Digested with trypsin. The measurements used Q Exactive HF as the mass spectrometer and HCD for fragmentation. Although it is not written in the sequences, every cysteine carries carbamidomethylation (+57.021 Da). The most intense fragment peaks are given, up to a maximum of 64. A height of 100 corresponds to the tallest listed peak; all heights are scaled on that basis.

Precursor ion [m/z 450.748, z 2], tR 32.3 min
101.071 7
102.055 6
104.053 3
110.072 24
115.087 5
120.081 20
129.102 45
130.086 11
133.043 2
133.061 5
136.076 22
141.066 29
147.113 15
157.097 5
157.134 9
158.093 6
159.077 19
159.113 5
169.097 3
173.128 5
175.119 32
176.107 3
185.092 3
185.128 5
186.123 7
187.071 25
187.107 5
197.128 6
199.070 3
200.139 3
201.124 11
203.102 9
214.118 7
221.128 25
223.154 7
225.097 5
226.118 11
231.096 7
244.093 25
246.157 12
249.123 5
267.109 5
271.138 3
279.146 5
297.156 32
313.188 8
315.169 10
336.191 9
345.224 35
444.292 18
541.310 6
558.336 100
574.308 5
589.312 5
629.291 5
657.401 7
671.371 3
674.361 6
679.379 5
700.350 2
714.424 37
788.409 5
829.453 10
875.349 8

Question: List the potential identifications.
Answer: ADGVNVVAR, probability 99%

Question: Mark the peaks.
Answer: 175.119: y1, 246.157: y2, 345.224: y3, 444.292: y4, 558.336: y5, 657.401: y6, 714.424: y7, 829.453: y8, 187.071: b2, 244.093: b3, 158.093: y1-NH3, 541.310: y5-NH3, 159.077: a2, 129.102: internal-GV-CO, 157.097: internal-GV, 186.123: internal-VN-CO, 214.118: internal-VN, 271.138: internal-GVN, 313.188: internal-VNV

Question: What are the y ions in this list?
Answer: y1, y2, y3, y4, y5, y6, y7 and y8.

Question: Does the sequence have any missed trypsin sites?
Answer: There are none.

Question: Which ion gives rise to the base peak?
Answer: The ion y5 gives the peak at m/z 558.336; it corresponds to the last 5 residues (NVVAR), charge 1+.

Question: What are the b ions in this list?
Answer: b2 and b3.